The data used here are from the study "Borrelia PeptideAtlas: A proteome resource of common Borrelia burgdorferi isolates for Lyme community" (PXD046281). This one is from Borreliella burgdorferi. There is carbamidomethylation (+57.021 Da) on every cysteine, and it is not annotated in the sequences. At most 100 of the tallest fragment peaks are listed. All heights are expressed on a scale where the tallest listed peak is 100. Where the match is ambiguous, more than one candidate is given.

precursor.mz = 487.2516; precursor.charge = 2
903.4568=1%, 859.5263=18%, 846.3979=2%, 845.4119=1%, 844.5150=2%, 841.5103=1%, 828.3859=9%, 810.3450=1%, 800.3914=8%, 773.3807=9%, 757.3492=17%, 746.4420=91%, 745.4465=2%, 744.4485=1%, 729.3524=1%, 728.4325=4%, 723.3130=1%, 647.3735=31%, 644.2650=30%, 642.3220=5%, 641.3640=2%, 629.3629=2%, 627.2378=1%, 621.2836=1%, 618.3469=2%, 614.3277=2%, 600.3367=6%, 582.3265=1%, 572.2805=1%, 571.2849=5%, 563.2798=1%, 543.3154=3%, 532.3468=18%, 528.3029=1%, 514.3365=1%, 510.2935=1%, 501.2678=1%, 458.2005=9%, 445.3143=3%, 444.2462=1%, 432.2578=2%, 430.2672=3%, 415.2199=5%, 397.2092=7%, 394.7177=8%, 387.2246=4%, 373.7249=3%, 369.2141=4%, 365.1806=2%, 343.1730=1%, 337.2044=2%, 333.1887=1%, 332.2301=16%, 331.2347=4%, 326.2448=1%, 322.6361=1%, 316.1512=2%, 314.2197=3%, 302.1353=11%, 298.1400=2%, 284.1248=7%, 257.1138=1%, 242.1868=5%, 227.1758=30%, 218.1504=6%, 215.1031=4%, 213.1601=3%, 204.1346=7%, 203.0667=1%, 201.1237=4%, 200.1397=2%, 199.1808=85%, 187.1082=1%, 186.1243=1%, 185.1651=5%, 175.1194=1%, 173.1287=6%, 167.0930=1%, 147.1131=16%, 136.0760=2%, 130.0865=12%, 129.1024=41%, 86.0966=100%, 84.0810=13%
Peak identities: y(1) (147.1131); y(2) (204.1346); y(3) (332.2301); y(4) (445.3143); y(5) (532.3468); y(1)-H2O (129.1024); y(1)-NH3 (130.0865); y(2)-H2O (186.1243); y(2)-NH3 (187.1082); y(3)-H2O (314.2197); y(5)-H2O (514.3365); immonium K-NH3 (84.0810); immonium L/I (86.0966); immonium Y (136.0760)
Putative peptide: N[Deamidated]YYSIKGK (secure)
Elemental formula: C45H68N10O14
Theoretical neutral mass: 972.4916 Da
Precursor mass error: -3.1 ppm
Cleavages seen: 5 of 7